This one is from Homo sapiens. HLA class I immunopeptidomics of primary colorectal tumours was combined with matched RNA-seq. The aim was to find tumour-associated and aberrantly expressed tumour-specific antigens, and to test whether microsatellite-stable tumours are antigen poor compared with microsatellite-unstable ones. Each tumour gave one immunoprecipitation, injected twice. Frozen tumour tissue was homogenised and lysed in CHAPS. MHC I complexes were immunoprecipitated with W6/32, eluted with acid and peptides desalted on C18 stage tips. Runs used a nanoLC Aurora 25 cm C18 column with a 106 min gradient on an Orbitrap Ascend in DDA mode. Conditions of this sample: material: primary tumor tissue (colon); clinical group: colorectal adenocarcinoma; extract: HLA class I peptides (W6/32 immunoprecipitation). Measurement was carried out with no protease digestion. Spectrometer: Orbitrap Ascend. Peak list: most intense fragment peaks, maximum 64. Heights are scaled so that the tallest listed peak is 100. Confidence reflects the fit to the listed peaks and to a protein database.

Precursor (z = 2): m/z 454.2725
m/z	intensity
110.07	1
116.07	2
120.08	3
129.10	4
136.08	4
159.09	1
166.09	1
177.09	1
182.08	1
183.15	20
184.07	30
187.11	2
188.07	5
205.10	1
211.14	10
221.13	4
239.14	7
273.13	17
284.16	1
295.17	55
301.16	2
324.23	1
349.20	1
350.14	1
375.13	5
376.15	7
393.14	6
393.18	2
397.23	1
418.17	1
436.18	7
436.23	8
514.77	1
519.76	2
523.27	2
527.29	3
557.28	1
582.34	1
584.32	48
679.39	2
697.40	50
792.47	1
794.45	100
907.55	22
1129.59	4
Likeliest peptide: LPLGSRPAP
Confidence: 99%
Other contenders: none
Calculated monoisotopic mass: 906.5287 Da; Intensity explained: 54%; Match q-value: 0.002; Neutral mass: 906.530 Da
Interpreted peaks: [(116.07, "y1"), (183.15, "a2"), (187.11, "y2"), (211.14, "b2"), (284.16, "y3"), (301.16, "int(GSR)"), (324.23, "b3"), (349.20, "y7 2+"), (527.29, "y5"), (584.32, "y6"), (679.39, "y7-H2O"), (697.40, "y7"), (792.47, "b8"), (794.45, "y8")]